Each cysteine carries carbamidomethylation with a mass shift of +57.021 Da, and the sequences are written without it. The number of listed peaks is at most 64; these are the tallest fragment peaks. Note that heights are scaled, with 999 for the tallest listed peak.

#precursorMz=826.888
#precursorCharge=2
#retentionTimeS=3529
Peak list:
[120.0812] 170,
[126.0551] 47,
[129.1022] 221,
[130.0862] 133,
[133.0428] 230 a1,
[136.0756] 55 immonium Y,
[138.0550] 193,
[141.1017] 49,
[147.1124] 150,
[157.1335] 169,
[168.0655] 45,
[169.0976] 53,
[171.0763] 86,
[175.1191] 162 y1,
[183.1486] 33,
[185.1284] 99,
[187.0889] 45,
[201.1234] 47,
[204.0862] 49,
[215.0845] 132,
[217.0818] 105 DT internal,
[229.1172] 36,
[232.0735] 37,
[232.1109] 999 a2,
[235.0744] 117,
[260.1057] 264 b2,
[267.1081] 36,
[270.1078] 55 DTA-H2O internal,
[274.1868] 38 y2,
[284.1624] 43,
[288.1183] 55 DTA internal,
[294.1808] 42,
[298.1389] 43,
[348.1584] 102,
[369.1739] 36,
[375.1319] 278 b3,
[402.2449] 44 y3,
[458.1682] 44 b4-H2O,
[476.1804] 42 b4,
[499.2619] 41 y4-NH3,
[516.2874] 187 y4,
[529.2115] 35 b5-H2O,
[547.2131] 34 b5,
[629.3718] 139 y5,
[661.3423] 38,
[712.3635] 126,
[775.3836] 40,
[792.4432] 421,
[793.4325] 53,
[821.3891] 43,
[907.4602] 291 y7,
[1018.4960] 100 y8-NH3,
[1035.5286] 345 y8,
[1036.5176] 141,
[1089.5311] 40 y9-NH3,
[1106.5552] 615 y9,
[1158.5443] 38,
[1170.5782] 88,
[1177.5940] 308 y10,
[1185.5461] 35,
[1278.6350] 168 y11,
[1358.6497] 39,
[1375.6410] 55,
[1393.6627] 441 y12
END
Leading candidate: CVDTAAQDYINQVR [0.99]
Modified residues: only the fixed ones
Monoisotopic mass: 1651.7624 Da
Intensity explained: 61%
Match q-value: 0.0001
Neutral mass: 1651.761 Da

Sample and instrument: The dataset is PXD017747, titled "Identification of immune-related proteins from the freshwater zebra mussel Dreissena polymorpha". Sampled organism(s): Dreissena polymorpha. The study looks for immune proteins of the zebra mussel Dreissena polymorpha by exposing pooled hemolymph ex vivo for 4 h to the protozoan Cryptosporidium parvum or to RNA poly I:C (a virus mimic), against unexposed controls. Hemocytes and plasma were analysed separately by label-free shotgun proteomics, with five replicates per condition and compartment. Enzymatic digestion was performed using trypsin. The instrument in this experiment was Q Exactive HF.